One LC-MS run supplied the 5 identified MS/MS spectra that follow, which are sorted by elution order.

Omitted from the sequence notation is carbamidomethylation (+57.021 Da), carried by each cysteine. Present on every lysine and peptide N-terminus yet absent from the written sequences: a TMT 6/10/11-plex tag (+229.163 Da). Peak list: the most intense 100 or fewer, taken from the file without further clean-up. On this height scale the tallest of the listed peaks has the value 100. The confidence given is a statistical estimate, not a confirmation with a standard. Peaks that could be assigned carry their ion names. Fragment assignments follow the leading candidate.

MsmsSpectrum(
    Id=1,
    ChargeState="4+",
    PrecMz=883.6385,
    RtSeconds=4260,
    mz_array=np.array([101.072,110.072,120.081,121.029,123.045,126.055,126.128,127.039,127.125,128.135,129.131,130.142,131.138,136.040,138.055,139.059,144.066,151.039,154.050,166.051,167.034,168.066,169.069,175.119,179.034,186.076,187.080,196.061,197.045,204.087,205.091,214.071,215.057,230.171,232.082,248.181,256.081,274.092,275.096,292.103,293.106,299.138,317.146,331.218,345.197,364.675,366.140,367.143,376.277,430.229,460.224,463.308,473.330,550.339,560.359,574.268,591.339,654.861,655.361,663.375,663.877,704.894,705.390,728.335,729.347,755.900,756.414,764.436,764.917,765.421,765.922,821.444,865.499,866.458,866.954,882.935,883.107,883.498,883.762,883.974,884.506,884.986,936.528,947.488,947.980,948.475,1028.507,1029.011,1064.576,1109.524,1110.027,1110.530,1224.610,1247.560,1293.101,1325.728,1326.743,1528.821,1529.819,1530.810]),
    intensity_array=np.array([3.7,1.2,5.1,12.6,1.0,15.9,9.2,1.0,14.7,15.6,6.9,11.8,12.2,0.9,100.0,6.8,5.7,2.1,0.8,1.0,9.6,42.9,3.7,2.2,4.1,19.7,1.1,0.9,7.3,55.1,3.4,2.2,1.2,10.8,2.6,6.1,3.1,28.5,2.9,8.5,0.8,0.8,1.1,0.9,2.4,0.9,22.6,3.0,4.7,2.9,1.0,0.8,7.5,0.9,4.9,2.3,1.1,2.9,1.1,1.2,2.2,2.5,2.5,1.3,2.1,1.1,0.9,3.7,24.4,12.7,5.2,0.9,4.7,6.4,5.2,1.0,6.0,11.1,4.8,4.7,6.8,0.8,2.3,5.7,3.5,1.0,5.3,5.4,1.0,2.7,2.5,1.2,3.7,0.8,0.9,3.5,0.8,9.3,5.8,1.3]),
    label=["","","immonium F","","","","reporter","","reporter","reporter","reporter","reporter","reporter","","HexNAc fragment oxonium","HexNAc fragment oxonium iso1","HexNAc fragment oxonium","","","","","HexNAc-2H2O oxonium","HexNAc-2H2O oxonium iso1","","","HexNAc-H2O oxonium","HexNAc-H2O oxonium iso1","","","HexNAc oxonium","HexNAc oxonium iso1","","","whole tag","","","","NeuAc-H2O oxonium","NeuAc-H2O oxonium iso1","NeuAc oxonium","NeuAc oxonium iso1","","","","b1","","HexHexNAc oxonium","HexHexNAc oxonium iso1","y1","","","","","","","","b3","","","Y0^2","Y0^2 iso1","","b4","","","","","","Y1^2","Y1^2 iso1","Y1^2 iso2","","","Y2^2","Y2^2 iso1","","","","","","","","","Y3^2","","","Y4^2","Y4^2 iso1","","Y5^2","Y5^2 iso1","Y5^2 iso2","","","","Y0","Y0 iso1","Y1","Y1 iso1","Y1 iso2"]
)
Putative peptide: DFVN(+2204.77)ASSK at M+1
Assignment confidence: 0.90
Calculated mass: 3529.5117 Da
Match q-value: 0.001
Taxon: Felis catus

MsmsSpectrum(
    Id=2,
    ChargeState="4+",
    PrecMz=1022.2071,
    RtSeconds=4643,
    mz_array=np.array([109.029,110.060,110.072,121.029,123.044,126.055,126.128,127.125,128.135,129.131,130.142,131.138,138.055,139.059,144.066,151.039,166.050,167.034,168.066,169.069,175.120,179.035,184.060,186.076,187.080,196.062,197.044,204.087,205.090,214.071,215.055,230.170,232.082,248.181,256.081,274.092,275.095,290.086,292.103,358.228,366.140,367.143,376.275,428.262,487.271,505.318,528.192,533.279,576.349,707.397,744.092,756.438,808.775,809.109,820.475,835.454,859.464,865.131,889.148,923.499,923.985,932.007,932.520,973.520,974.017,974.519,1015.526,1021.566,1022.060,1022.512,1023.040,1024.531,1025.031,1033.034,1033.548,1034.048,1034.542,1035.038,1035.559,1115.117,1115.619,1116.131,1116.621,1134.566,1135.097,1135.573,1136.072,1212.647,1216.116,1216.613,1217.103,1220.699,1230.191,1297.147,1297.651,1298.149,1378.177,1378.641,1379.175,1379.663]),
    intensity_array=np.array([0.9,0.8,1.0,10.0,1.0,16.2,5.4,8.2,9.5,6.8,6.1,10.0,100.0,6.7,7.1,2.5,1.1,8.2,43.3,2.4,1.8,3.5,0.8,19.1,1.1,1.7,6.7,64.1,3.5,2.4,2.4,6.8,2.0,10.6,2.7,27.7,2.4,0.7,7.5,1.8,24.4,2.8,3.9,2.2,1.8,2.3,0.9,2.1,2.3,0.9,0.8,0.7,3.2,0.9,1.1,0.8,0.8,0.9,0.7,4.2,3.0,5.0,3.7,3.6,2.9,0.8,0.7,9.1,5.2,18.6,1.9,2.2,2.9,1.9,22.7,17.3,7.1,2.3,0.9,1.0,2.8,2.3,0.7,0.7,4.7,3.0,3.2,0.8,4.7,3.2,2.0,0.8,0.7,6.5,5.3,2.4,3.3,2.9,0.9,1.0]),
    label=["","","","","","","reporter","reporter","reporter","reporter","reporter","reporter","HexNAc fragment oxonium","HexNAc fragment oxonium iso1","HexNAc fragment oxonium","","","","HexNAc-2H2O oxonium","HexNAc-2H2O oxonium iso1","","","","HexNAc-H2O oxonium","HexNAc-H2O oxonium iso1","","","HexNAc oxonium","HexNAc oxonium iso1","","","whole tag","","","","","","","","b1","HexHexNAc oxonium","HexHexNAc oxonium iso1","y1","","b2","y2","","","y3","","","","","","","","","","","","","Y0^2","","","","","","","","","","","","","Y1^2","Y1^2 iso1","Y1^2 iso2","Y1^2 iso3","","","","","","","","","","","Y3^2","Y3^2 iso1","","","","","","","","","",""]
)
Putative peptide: QELNNSLQMAEK, glycosylated (about 2223 Da of glycan, composition uncertain)
Assignment confidence: 0.90

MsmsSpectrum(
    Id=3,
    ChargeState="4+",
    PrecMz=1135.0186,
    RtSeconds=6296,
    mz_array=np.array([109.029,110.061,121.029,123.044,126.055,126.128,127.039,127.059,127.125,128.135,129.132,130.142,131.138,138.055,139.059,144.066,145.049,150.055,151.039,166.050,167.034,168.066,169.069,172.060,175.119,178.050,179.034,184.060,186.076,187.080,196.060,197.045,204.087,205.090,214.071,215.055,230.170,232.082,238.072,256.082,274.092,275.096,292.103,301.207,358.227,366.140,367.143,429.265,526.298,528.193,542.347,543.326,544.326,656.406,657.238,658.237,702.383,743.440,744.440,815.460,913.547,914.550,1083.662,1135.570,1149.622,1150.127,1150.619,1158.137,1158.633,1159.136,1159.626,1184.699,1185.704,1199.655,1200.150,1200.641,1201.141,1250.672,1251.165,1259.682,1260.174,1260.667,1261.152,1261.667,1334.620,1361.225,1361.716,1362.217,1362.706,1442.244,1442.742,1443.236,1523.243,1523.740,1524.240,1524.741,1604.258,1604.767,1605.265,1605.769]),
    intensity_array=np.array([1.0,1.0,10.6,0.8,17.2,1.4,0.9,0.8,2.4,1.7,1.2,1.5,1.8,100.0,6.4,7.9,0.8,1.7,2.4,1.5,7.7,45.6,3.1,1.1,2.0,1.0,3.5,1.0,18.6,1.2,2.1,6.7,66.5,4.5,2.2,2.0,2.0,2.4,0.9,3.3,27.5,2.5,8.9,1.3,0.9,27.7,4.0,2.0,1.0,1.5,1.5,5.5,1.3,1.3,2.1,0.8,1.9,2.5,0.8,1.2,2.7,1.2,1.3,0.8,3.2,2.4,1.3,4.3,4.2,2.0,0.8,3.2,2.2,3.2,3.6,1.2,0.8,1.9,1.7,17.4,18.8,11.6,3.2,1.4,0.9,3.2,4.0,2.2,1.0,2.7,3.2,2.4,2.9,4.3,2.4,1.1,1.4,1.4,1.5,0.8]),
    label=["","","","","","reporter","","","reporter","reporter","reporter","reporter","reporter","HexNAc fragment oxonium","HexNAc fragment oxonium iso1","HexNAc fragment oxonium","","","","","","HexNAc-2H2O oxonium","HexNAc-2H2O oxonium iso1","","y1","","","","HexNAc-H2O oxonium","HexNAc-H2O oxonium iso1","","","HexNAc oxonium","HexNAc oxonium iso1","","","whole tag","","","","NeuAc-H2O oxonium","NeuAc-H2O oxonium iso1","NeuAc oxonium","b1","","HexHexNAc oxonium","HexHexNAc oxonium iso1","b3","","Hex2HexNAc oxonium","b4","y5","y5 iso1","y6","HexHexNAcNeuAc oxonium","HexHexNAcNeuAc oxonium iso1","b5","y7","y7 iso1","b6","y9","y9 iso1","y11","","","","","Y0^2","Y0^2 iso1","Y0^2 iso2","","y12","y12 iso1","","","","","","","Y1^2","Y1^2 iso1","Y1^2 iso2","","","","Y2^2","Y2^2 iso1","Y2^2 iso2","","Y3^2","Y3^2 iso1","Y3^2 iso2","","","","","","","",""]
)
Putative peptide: AGALCLSNDTGLGLSLPASLR, glycosylated (about 2222 Da of glycan, composition uncertain)
Assignment confidence: 0.90

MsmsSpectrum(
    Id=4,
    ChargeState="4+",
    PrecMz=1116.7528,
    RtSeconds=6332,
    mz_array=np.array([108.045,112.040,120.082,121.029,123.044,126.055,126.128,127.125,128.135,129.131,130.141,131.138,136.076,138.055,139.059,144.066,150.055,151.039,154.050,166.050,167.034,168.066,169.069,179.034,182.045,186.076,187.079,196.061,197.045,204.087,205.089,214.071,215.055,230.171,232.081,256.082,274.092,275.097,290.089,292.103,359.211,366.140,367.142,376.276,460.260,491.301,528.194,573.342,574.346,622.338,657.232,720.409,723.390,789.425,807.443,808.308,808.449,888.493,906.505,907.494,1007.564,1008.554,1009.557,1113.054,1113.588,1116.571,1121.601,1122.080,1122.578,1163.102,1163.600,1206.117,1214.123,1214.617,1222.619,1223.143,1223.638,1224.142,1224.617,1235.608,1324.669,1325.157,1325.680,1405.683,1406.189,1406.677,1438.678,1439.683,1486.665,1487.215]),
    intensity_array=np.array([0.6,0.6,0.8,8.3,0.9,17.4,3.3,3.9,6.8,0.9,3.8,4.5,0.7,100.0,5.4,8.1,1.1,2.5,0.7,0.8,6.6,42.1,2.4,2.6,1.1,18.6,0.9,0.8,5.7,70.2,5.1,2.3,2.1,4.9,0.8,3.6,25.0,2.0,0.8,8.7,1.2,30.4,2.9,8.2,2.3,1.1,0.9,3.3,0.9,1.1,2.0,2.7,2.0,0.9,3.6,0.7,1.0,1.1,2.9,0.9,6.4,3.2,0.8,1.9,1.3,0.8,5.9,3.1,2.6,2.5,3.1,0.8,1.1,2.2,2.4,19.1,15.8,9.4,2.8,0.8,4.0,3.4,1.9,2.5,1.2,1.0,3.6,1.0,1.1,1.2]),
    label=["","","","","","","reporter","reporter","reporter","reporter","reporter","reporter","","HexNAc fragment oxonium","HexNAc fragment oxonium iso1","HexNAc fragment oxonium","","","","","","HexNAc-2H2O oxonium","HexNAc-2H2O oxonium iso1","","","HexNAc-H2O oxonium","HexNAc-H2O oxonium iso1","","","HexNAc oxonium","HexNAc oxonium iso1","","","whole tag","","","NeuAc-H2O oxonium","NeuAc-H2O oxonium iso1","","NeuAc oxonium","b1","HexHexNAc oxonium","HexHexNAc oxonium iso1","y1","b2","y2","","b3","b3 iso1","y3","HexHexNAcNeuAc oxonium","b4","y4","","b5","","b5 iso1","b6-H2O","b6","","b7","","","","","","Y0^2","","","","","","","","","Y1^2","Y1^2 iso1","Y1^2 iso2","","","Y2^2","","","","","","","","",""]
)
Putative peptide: ETLFSVTPGLNMTMDK, glycosylated (about 2222 Da of glycan, composition uncertain)
Assignment confidence: 0.90

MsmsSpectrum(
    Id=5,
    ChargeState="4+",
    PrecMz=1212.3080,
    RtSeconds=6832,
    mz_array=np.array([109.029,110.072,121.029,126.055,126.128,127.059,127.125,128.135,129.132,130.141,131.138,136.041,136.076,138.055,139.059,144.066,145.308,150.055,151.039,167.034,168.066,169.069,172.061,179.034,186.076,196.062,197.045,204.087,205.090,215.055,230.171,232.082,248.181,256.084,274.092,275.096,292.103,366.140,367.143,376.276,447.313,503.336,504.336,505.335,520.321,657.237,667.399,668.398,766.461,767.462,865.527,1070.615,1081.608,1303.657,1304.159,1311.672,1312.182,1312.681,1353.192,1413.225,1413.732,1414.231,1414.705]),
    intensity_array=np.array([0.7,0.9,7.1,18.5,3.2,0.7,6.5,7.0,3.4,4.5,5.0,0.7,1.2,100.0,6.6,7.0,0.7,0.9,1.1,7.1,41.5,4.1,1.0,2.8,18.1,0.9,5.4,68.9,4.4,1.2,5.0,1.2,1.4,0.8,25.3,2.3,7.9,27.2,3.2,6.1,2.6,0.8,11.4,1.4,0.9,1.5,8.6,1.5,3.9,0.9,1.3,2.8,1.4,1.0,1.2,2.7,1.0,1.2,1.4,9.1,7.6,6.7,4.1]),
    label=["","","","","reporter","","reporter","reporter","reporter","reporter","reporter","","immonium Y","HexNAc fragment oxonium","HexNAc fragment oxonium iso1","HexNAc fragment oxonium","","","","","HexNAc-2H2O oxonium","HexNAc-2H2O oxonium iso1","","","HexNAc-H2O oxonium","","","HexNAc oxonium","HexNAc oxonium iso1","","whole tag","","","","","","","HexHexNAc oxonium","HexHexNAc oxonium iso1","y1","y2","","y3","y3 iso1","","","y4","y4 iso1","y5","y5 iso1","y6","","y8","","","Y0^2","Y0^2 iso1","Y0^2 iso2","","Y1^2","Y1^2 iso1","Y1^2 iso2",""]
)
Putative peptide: SITFNETYQDISEVVYGAK carrying about 2223 Da of N-glycan of unsettled composition, taking the precursor as the M+1 isotope peak
Assignment confidence: 0.90

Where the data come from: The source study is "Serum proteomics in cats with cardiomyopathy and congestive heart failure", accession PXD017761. The sample originates from Felis catus. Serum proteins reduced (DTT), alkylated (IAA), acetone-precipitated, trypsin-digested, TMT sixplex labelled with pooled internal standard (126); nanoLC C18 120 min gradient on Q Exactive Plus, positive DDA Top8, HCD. Sample details: material: serum. Proteins were digested with trypsin.